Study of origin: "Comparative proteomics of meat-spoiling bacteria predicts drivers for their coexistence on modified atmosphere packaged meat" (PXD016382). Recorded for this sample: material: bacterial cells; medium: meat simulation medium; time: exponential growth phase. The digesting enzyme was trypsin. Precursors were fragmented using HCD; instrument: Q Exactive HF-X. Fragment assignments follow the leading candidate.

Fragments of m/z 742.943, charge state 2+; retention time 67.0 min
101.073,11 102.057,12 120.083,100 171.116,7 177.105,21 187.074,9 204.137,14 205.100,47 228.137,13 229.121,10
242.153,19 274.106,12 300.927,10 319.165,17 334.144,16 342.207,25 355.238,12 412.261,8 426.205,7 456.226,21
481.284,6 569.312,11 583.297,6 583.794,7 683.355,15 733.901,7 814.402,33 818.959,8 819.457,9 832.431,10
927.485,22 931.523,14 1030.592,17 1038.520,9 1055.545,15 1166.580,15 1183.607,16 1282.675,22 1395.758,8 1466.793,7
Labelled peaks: 931.523 y8; 1030.592 y9; 229.121 b2; 342.207 b3
Candidate: LDLLVNDILELSK (90%)
Modifications: none; Matched intensity: 10%; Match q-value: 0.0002; Precursor neutral mass: 1483.871 Da